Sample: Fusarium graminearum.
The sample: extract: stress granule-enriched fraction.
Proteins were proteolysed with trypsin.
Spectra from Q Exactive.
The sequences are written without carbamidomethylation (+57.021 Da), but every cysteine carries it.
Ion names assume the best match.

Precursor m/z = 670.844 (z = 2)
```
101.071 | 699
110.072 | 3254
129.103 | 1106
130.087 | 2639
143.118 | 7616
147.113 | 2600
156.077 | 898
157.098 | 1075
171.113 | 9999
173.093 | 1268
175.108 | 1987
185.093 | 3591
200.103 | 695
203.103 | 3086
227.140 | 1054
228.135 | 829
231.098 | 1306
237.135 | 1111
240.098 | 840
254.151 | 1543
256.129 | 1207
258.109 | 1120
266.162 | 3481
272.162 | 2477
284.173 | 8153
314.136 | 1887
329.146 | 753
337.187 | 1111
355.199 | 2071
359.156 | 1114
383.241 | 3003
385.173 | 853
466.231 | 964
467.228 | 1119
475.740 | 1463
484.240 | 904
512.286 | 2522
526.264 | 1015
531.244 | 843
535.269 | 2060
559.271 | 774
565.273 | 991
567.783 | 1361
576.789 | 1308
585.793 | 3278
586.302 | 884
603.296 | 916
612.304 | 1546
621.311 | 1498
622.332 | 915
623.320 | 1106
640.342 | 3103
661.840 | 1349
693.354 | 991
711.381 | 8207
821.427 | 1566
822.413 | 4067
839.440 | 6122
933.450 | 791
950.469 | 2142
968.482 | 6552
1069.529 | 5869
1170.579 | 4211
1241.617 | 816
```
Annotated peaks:
imm. Q: 101.071
imm. H: 110.072
y1-18: 129.103
y1-17: 130.087
a2: 143.118
y1: 147.113
b2: 171.113
internal AT: 173.093
internal TT-28: 175.108
internal TT-18: 185.093
internal QA: 200.103
internal TT: 203.103
internal TE: 231.098
internal VH: 237.135
internal EQ-18: 240.098
b3-18: 254.151
internal EQ: 258.109
y2-18: 266.162
b3: 272.162
y2: 284.173
internal EQA: 329.146
b4-18: 355.199
internal TEQ: 359.156
y3: 383.241
y8-18(2+): 475.740
b5-18: 484.240
y4: 512.286
y9-18(2+): 526.264
y9(2+): 535.269
y10-18(2+): 576.789
y10(2+): 585.793
b6-18: 612.304
y11(2+): 621.311
y5-18: 622.332
y5-17: 623.320
y5: 640.342
parent-18(2+): 661.840
y6: 711.381
y7-18: 821.427
y7-17: 822.413
y7: 839.440
y8-18: 950.469
y8: 968.482
y9: 1069.529
y10: 1170.579
y11: 1241.617
First choice: VATTEQAQEVHK
ID confidence: 99%
Modifications: none
Formula: C56H93N17O21
Theoretical neutral mass: 1339.6732 Da
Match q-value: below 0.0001
Protein match: Triosephosphate isomerase (FUG_LOCUS103904, A0A2H3G528)
Neutral mass: 1339.673 Da
Residues the ladder does not order: none